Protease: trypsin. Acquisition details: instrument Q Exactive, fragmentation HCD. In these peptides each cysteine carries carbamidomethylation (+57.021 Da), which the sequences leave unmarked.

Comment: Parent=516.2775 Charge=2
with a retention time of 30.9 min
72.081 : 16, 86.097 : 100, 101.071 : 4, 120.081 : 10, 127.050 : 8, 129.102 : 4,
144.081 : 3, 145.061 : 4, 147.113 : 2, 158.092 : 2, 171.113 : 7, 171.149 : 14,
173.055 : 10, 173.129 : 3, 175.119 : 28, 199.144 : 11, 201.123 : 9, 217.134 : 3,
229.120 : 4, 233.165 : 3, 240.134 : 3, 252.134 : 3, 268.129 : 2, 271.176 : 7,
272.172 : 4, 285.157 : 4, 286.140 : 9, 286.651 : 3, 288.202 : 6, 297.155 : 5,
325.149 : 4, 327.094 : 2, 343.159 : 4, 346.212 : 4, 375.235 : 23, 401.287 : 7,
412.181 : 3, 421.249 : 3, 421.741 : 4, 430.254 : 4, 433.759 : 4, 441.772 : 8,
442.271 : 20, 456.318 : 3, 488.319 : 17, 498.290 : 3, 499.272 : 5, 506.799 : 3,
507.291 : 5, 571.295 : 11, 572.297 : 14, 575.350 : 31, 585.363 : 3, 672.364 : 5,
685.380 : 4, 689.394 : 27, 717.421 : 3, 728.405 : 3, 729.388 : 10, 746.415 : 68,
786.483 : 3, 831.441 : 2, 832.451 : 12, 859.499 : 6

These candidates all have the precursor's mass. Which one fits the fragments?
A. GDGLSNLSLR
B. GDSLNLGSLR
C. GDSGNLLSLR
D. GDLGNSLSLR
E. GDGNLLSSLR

D (GDLGNSLSLR). Matching the b and y ions to the spectrum gives 9 for A, 6 for B, 7 for C, 12 for D and 7 for E.

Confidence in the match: confident, 99%
Explained peaks: 175.119 (y1), 288.202 (y2), 375.235 (y3), 488.319 (y4), 575.350 (y5), 689.394 (y6), 746.415 (y7), 859.499 (y8), 430.254 (y8^2), 173.055 (b2), 286.140 (b3), 343.159 (b4), 158.092 (y1-NH3), 271.176 (y2-NH3), 672.364 (y6-NH3), 728.405 (y7-H2O), 729.388 (y7-NH3), 421.249 (y8-H2O^2), 421.741 (y8-NH3^2), 268.129 (b3-H2O), 325.149 (b4-H2O), 145.061 (a2), 171.113 (int LG), 173.129 (int SL-CO), 201.123 (int SL), 229.120 (int DL), 285.157 (int LGN), 86.097 (imm L/I)